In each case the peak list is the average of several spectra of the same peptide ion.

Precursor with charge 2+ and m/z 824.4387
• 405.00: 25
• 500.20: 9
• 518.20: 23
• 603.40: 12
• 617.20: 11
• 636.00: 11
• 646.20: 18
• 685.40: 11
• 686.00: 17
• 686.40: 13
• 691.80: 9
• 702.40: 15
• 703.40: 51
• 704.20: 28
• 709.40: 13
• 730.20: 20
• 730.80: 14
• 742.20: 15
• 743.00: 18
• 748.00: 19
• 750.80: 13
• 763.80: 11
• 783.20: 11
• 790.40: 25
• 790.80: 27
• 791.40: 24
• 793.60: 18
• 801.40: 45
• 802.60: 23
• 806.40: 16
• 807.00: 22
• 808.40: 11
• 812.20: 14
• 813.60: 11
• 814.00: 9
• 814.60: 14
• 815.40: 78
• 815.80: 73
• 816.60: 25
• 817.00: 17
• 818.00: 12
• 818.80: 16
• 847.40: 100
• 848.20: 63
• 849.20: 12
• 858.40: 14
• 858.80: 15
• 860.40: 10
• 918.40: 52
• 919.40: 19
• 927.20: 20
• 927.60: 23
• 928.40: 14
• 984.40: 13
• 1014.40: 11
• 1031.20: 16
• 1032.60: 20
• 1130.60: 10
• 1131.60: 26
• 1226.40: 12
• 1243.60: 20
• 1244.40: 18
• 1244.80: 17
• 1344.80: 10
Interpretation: VFIQELAGSGQLTER
How sure: 99%
Alternative assignments: -
Mods: none
Explained intensity: 40%
Backbone bonds with an ion: 9 of 14
Residues the ladder does not order: V1-E5, E14-R15
Fragment assignments:
500.20,y4-18
518.20,y4
617.20,b5
646.20,y5
702.40,a6
703.40,y6
790.40,y7
801.40,b7
802.60,b7 iso1
815.40,precursor-18^2+
847.40,y8
858.40,b8
918.40,y9
919.40,y9 iso1
984.40,b10-18
1130.60,b11
1243.60,b12
1244.40,b12 iso1
1344.80,b13

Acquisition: The sample is from Danio rerio. MS/MS fragmentation: CID. Low-resolution MS/MS; allow 0.5 m/z on fragment masses.